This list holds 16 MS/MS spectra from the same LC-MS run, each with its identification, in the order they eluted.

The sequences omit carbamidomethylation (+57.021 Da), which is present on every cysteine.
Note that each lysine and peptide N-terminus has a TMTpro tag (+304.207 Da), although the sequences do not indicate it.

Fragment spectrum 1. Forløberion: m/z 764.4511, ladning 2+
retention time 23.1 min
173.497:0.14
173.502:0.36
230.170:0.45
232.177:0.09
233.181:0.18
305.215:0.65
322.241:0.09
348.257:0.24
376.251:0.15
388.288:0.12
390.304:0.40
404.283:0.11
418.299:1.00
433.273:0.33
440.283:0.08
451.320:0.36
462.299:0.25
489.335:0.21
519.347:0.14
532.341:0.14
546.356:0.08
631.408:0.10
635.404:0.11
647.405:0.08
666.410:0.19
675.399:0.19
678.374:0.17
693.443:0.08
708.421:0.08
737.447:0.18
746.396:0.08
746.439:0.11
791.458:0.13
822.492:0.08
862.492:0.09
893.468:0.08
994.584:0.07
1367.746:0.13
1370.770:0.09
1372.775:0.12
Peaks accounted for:
y1: 451.320
y4: 666.410
y5: 737.447
y8: 994.584
b1: 433.273
b4: 678.374
b5: 791.458
b6: 862.492
intact tag: 305.215
Peptide candidates:
1. QTGSIAGGTK (prob. 0.99)
Molecular formula: C53[13C]14H116N14[15N]4O21; Error: -2.4 ppm; Matched intensity: 28%

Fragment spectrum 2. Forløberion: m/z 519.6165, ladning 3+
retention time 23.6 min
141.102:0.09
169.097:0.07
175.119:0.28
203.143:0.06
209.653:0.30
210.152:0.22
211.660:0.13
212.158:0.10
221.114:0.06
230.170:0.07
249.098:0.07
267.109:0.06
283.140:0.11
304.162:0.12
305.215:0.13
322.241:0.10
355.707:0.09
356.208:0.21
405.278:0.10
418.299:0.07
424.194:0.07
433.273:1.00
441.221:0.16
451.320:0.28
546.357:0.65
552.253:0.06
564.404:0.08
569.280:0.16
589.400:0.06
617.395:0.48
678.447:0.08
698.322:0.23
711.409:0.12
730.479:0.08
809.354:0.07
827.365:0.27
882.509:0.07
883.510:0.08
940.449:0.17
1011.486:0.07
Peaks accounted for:
y1: 175.119
y2: 304.162
y3: 441.221
y3^2: 221.114
y4: 569.280
y5: 698.322
y6: 827.365
y7: 940.449
y8: 1011.486
b1: 433.273
b2: 546.357
b3: 617.395
b4: 730.479
y3-NH3: 424.194
y4-NH3: 552.253
y6-H2O: 809.354
a1: 405.278
a3: 589.400
int HE-H2O: 249.098
int HE: 267.109
intact tag: 305.215
Peptide candidates:
1. QLALEEQHER (prob. 0.99)
Molecular formula: C60[13C]7H110N18[15N]2O22; Error: -0.2 ppm; Matched intensity: 65%

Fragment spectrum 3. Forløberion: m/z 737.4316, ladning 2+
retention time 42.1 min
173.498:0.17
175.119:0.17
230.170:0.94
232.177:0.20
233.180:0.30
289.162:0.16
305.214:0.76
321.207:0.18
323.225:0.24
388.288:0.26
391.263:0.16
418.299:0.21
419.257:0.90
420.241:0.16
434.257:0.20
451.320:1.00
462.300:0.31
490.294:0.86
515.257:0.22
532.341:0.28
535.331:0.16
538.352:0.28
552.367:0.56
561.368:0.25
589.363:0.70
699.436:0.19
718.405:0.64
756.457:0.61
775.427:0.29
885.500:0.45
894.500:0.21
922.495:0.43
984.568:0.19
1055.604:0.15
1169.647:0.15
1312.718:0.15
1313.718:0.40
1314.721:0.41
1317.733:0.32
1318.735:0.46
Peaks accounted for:
y1: 451.320
y2: 552.367
y3: 699.436
y4: 756.457
y5: 885.500
y6: 984.568
y7: 1055.604
b1: 419.257
b2: 490.294
b3: 589.363
b4: 718.405
b5: 775.427
b6: 922.495
a1: 391.263
a2: 462.300
a3: 561.368
a6: 894.500
intact tag: 305.214
Peptide candidates:
1. NAVEGFTK (prob. 0.99)
Molecular formula: C54[13C]14H110N12[15N]4O19; Error: +0.2 ppm; Matched intensity: 59%; Species: Rattus norvegicus

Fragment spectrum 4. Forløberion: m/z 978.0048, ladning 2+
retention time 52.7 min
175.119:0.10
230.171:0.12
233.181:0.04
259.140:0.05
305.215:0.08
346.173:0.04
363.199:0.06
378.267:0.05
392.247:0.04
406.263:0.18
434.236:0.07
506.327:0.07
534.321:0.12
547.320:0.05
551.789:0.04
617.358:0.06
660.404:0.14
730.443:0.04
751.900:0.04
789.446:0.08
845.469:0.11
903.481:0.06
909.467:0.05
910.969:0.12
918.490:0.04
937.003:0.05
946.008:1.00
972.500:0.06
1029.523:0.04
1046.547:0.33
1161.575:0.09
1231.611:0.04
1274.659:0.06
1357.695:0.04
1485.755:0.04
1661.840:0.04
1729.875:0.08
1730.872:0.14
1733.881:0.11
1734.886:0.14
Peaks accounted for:
y1: 175.119
y3: 363.199
y4: 434.236
y5: 547.320
y6: 660.404
y7: 789.446
y8: 918.490
y9: 1046.547
y10: 1161.575
y11: 1274.659
b1: 406.263
b2: 534.321
b5: 909.467
y2-NH3: 259.140
y3-NH3: 346.173
y9-NH3: 1029.523
y12-CH4SO: 1357.695
y13-CH4SO: 1485.755
b3-CH4SO: 617.358
b4-CH4SO: 730.443
b5-CH4SO: 845.469
b8-CH4SO: 1231.611
b12-H2O: 1661.840
a1: 378.267
a2: 506.327
prec-CH4SO^2: 946.008
intact tag: 305.215
Peptide candidates:
1. TQM[Oxidation]LDQEELLASTR (prob. 0.99)
Molecular formula: C75[13C]7H140N20[15N]2O30S; Error: -2.6 ppm; Matched intensity: 75%; Species: Rattus norvegicus

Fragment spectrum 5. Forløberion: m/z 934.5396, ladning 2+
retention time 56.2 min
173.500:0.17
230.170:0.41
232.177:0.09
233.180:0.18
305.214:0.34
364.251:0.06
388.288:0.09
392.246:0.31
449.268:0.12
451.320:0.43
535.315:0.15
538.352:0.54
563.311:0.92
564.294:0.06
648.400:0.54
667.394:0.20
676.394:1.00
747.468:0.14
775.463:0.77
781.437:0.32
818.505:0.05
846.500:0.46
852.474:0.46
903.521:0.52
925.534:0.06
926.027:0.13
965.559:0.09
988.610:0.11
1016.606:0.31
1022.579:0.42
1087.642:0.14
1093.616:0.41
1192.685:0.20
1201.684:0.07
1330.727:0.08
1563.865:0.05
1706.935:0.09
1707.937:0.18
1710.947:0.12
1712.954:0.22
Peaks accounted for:
y1: 451.320
y2: 538.352
y3: 667.394
y4: 781.437
y5: 852.474
y6: 965.559
y7: 1022.579
y8: 1093.616
y9: 1192.685
b1: 392.246
b2: 449.268
b3: 563.311
b4: 676.394
b5: 775.463
b6: 846.500
b7: 903.521
b8: 1016.606
b9: 1087.642
b10: 1201.684
b11: 1330.727
a1: 364.251
a3: 535.315
a4: 648.400
a5: 747.468
a6: 818.505
a8: 988.610
prec-H2O^2: 925.534
prec-NH3^2: 926.027
intact tag: 305.214
Peptide candidates:
1. SGNIVAGIANESK (prob. 0.99)
Molecular formula: C68[13C]14H140N18[15N]4O26; Error: -0.7 ppm; Matched intensity: 85%; Species: Rattus norvegicus

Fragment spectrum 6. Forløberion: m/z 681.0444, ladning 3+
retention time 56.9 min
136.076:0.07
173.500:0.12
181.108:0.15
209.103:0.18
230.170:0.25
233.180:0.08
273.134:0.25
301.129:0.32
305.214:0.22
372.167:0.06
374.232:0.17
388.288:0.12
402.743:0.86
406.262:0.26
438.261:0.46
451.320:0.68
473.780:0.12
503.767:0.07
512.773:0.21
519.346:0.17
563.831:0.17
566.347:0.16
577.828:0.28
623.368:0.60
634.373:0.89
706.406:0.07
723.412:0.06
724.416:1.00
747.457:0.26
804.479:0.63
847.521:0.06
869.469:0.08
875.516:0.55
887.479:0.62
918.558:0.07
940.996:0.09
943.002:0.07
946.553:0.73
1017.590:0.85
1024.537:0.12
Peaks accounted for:
y1: 451.320
y2: 566.347
y3: 623.368
y4: 724.416
y5: 887.479
y6: 1024.537
y6^2: 512.773
b1: 406.262
b2: 519.346
b3: 634.373
b4: 747.457
b5: 804.479
b6: 875.516
b7: 946.553
b8: 1017.590
b9^2: 577.828
y4-H2O: 706.406
y5-H2O: 869.469
y6-H2O^2: 503.767
a6: 847.521
a7: 918.558
int AH-CO: 181.108
int AH: 209.103
int HY-CO: 273.134
int HY: 301.129
int AHY: 372.167
immonium Y: 136.076
intact tag: 305.214
Peptide candidates:
1. TIDLGAAAHYTGDK (prob. 0.99)
Molecular formula: C78[13C]14H147N19[15N]4O28; Error: -1.1 ppm; Matched intensity: 79%

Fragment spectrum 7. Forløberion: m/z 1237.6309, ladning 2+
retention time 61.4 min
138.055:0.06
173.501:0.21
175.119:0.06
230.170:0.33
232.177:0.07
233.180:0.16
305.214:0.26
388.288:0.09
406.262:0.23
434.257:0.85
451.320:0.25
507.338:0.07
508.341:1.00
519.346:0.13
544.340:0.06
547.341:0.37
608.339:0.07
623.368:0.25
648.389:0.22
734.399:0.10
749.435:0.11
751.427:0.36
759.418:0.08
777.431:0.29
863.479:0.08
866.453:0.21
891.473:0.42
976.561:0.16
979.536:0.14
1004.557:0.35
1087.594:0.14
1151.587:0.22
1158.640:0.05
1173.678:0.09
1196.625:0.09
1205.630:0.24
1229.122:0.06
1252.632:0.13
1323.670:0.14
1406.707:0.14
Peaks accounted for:
y1: 451.320
y2: 508.341
y3: 623.368
y4: 751.427
y5: 866.453
y6: 979.536
y9: 1252.632
b1: 434.257
b2: 547.341
b3: 648.389
b4: 777.431
b5: 891.473
b6: 1004.557
b7: 1151.587
b9: 1323.670
y4-NH3: 734.399
y11-CH4SO: 1406.707
b4-H2O: 759.418
b7-CH4SO: 1087.594
a1: 406.262
a2: 519.346
a4: 749.435
a5: 863.479
a6: 976.561
prec-CH4SO^2: 1205.630
prec-NH3^2: 1229.122
intact tag: 305.214
Peptide candidates:
1. EITENLM[Oxidation]ATGDLDQDGK (prob. 0.99)
Molecular formula: C91[13C]14H174N22[15N]4O39S; Error: -1.2 ppm; Matched intensity: 83%; Species: Rattus norvegicus

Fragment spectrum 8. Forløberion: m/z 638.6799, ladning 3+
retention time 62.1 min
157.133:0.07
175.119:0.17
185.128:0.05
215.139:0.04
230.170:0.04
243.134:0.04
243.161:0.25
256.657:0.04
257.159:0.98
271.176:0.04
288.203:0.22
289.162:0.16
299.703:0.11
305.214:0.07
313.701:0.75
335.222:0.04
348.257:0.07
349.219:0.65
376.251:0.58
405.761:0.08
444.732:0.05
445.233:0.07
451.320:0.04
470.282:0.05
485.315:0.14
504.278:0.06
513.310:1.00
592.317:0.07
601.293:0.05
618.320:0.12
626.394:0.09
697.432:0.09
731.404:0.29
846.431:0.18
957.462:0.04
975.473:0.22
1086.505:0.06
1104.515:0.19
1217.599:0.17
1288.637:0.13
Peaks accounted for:
y1: 175.119
y2: 288.203
y4: 504.278
y5: 618.320
y6: 731.404
y7: 846.431
y8: 975.473
y9: 1104.515
y10: 1217.599
y11: 1288.637
b1: 376.251
b2: 513.310
b2^2: 257.159
b3: 626.394
b3^2: 313.701
b4: 697.432
b4^2: 349.219
b5^2: 405.761
b6^2: 470.282
b8^2: 592.317
y2-NH3: 271.176
y5-NH3: 601.293
y8-H2O: 957.462
y9-H2O: 1086.505
a1: 348.257
a2: 485.315
int LA-CO: 157.133
int LA: 185.128
int LE-CO: 215.139
int LE: 243.134
intact tag: 305.214
Peptide candidates:
1. AHLALEEDLNSEIR (prob. 0.99)
Molecular formula: C76[13C]7H137N21[15N]2O28; Error: -0.0 ppm; Matched intensity: 89%; Species: Rattus norvegicus

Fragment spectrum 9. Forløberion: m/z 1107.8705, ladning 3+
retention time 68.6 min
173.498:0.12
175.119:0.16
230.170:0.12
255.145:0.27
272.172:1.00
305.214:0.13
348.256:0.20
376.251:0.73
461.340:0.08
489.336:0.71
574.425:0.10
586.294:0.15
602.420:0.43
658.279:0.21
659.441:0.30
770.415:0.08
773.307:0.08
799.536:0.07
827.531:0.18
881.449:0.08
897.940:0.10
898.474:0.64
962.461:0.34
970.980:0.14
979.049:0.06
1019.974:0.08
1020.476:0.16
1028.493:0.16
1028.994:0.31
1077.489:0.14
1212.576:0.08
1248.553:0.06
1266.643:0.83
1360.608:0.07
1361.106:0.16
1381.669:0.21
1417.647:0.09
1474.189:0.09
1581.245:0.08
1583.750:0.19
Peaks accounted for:
y1: 175.119
y2: 272.172
y6: 586.294
y8: 770.415
y9: 898.474
y13: 1266.643
y14: 1381.669
y18^2: 897.940
y19^2: 962.461
y20^2: 1019.974
y21^2: 1077.489
y27^2: 1360.608
b1: 376.251
b2: 489.336
b3: 602.420
b4: 659.441
b6: 827.531
b16^2: 970.980
b17^2: 1028.493
b21^2: 1212.576
y2-NH3: 255.145
y9-NH3: 881.449
a1: 348.256
a2: 461.340
a3: 574.425
a6: 799.536
intact tag: 305.214
y20^2 iso1: 1020.476
b17^2 iso1: 1028.994
y27^2 iso1: 1361.106
Peptide candidates:
1. ALLGPAPEDDDERAADDGPVDQALGAGEPR (prob. 0.99)
Molecular formula: C133[13C]7H222N38[15N]2O53; Error: -5.6 ppm; Matched intensity: 88%

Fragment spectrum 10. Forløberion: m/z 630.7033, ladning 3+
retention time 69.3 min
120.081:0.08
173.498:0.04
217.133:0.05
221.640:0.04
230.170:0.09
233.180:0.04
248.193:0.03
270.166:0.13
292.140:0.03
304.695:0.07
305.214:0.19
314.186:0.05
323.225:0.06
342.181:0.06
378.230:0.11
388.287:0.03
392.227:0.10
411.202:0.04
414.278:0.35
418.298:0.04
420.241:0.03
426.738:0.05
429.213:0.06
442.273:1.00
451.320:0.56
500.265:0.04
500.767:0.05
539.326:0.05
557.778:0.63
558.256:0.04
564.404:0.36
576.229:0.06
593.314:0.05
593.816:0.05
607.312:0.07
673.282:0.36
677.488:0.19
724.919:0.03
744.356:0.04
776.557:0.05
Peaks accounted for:
y1: 451.320
y2: 564.404
y3: 677.488
y4: 776.557
y10^2: 724.919
b1: 442.273
b1^2: 221.640
b2: 539.326
b2^2: 270.166
b4^2: 392.227
b6^2: 500.265
b7^2: 557.778
b8^2: 607.312
b5-H2O^2: 426.738
a1: 414.278
int PPF: 342.181
int PPFS: 429.213
int PPFSE: 558.256
int PFSED: 576.229
int PPFSED: 673.282
immonium F: 120.081
intact tag: 305.214
b6^2 iso1: 500.767
Peptide candidates:
1. HPPFSEDVLLK (prob. 0.99)
Molecular formula: C76[13C]14H142N16[15N]4O23; Error: -1.4 ppm; Matched intensity: 84%; Species: Rattus norvegicus

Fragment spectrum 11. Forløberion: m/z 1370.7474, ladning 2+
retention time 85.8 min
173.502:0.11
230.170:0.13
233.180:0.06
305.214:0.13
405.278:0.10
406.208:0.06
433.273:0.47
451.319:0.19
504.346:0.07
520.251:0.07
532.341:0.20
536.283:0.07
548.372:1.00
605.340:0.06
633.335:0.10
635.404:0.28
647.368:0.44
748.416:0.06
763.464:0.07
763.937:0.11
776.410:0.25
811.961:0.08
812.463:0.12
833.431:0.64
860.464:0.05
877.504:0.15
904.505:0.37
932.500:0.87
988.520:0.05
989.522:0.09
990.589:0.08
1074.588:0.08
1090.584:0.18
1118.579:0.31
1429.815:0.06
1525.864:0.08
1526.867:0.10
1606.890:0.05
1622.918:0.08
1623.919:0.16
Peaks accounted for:
y1: 451.319
y2: 548.372
y3: 635.404
y4: 763.464
y5: 877.504
y6: 990.589
y11: 1525.864
y12: 1622.918
y12^2: 811.961
b1: 433.273
b2: 532.341
b3: 647.368
b4: 776.410
b5: 833.431
b6: 932.500
b7: 1118.579
a1: 405.278
a2: 504.346
a4: 748.416
a6: 904.505
a7: 1090.584
int PPPN: 406.208
int PPPNN: 520.251
int PPNNL: 536.283
int PPPNNL: 633.335
intact tag: 305.214
y12^2 iso1: 812.463
y11 iso1: 1526.867
Peptide candidates:
1. QVDEGVWPPPNNLLNQSPK (prob. 0.99)
Molecular formula: C111[13C]14H196N28[15N]4O36; Error: -1.4 ppm; Matched intensity: 87%; Species: Rattus norvegicus

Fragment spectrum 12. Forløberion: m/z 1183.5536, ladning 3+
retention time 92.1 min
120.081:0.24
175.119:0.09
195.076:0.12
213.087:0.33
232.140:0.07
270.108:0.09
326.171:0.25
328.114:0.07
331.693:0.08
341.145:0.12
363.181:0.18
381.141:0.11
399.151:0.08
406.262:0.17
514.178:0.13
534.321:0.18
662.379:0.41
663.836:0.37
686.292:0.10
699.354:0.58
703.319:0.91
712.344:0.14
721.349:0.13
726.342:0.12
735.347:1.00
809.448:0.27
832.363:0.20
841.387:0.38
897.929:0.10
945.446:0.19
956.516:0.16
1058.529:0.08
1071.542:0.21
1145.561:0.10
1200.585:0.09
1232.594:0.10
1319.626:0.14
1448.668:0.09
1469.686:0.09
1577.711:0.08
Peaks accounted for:
y1: 175.119
y2: 232.140
y3: 363.181
y6: 703.319
y7: 832.363
y8: 945.446
y9: 1058.529
y10: 1145.561
y11: 1232.594
y12: 1319.626
y13: 1448.668
y14: 1577.711
b1: 406.262
b2: 534.321
b3: 662.379
b4: 809.448
b5: 956.516
b6: 1071.542
b7: 1200.585
y6-NH3: 686.292
b10-CH4SO: 1469.686
int DP: 213.087
int PDL: 326.171
int DPD: 328.114
int EPN: 341.145
int ADPD: 399.151
immonium F: 120.081
Peptide candidates:
1. TQQFFDEM[Oxidation]ADPDLLEESSSLLEPNEMGR (prob. 0.99)
Molecular formula: C145[13C]7H235N35[15N]2O56S2; Error: +2.7 ppm; Matched intensity: 60%; Species: Rattus norvegicus

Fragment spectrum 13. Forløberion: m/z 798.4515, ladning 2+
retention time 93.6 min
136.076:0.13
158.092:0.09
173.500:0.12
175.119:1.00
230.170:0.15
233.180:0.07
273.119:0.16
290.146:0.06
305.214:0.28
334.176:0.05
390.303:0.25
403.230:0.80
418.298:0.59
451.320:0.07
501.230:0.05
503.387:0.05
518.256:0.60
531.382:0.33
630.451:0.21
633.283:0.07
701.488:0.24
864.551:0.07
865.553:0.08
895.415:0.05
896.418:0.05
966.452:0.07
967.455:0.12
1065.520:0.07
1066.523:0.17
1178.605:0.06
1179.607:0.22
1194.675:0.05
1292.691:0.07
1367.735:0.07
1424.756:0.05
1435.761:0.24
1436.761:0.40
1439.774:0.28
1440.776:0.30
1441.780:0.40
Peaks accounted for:
y1: 175.119
y2: 290.146
y3: 403.230
y4: 518.256
y5: 633.283
y7: 895.415
y8: 966.452
y9: 1065.520
y10: 1178.605
b1: 418.298
b2: 531.382
b3: 630.451
b4: 701.488
b5: 864.551
y1-NH3: 158.092
y2-NH3: 273.119
y4-NH3: 501.230
a1: 390.303
a2: 503.387
int VAY: 334.176
immonium Y: 136.076
intact tag: 305.214
y7 iso1: 896.418
Peptide candidates:
1. LIVAYVDDLDR (prob. 0.99)
Molecular formula: C66[13C]7H119N15[15N]2O22; Error: -0.4 ppm; Matched intensity: 65%; Species: Rattus norvegicus

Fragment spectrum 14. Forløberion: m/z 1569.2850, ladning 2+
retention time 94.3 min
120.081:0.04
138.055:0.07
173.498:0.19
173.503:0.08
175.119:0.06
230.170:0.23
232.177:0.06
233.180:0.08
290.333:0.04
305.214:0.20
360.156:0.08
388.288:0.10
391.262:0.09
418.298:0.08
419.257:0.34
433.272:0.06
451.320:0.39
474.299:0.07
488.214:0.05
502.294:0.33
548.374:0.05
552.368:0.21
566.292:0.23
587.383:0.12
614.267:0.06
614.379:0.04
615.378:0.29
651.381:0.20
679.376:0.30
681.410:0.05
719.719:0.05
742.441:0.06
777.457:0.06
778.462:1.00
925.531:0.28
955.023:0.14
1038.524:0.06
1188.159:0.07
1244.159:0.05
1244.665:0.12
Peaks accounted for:
y1: 451.320
y2: 552.368
y3: 681.410
y4: 778.462
y5: 925.531
b1: 419.257
b2: 566.292
b3: 679.376
b6: 1038.524
b2-CH4SO: 502.294
b3-CH4SO: 615.378
a1: 391.262
a3: 651.381
int PFD: 360.156
int PFDQ: 488.214
immonium F: 120.081
intact tag: 305.214
Peptide candidates:
1. NM[Oxidation]IPFDQM[Oxidation]TIDDLNEVFPETK (prob. 0.90)
Molecular formula: C126[13C]14H219N27[15N]4O45S2; Error: -1.3 ppm; Matched intensity: 68%; Species: Rattus norvegicus

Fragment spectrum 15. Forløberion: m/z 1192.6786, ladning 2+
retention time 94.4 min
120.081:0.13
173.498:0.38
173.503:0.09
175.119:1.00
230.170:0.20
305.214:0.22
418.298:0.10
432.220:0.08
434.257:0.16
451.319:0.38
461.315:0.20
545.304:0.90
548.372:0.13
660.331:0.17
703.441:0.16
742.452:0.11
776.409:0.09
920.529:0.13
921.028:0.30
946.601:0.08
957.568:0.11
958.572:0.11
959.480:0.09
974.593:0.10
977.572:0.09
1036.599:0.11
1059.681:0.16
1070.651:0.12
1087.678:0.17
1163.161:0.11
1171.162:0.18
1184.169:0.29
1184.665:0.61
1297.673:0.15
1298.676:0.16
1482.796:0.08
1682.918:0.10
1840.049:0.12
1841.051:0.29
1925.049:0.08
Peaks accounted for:
y1: 175.119
y4: 432.220
y5: 545.304
y6: 660.331
y9: 959.480
y12: 1297.673
b1: 461.315
b3: 703.441
b6: 974.593
b7: 1087.678
b14: 1840.049
b14^2: 920.529
b6-NH3: 957.568
b7-NH3: 1070.651
a6: 946.601
a7: 1059.681
prec-NH3^2: 1184.169
intact tag: 305.214
b6-NH3 iso1: 958.572
prec-NH3^2 iso1: 1184.665
y12 iso1: 1298.676
Peptide candidates:
1. RLETVALPLQGLEDLAADR (prob. 0.99)
Molecular formula: C98[13C]7H179N27[15N]2O33; Error: +1.3 ppm; Matched intensity: 62%; Species: Rattus norvegicus

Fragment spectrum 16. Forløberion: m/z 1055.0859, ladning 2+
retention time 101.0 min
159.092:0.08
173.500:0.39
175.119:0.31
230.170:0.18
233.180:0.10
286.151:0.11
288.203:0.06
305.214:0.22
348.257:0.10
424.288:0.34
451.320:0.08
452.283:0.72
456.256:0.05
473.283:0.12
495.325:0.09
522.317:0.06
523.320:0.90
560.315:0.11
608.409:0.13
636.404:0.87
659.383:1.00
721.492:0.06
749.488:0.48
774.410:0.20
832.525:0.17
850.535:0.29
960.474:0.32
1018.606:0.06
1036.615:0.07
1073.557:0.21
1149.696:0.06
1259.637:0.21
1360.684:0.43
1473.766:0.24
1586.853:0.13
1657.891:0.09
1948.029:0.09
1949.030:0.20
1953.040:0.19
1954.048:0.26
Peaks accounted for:
y1: 175.119
y4: 473.283
y5: 560.315
y6: 659.383
y7: 774.410
y9: 960.474
y10: 1073.557
y11: 1259.637
y12: 1360.684
y13: 1473.766
y14: 1586.853
y15: 1657.891
b1: 452.283
b2: 523.320
b3: 636.404
b4: 749.488
b5: 850.535
b6: 1036.615
b7: 1149.696
y2-NH3: 286.151
y4-NH3: 456.256
b5-H2O: 832.525
b6-H2O: 1018.606
a1: 424.288
a2: 495.325
a3: 608.409
a4: 721.492
immonium W: 159.092
intact tag: 305.214
Peptide candidates:
1. FALITWIGEDVSGLQR (prob. 0.99)
Molecular formula: C91[13C]7H154N22[15N]2O27; Error: -0.9 ppm; Matched intensity: 83%; Species: Rattus norvegicus

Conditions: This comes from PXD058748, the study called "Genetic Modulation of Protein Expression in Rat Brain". Sample origin: Rattus norvegicus. Sample conditions: material: whole brain. Peptides were produced with trypsin as the protease. For these measurements the instrument was Orbitrap Fusion and fragmentation was done by HCD.